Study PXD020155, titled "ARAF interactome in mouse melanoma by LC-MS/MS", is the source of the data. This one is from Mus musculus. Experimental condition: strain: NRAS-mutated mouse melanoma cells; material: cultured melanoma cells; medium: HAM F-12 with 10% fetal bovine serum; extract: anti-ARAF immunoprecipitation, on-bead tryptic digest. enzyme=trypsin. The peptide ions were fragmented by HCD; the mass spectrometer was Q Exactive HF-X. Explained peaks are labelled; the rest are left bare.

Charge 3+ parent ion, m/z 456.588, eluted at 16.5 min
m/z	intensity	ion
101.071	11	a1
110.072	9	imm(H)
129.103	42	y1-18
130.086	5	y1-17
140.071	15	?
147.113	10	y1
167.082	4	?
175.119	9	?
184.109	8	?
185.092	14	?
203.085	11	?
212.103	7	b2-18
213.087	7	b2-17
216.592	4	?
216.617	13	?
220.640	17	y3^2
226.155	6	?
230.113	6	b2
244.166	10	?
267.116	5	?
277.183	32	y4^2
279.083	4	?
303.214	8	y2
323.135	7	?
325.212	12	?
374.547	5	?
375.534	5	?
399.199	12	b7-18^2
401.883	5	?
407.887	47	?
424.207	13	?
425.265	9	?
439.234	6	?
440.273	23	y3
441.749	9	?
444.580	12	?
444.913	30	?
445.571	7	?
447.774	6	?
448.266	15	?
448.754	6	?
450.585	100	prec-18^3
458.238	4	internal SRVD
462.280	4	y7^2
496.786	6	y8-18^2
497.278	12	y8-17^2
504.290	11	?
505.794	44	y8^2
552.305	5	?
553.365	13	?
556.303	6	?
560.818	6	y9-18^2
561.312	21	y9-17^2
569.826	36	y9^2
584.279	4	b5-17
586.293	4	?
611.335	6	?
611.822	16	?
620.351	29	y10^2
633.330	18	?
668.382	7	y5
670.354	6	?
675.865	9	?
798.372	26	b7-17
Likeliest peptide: QTQSRVDIHRK
Posterior probability: 99%
Modifications: none | Formula: C56H98N22O18 | Intensity explained: 56% | Cleavages seen: 9 of 10 | Source protein: Insulin-like growth factor 2 mRNA-binding protein 2 (Igf2bp2, Q5SF07) | Location: 215-225 | Neutral mass: 1366.742 Da | Stretches of unproven order: R5-V6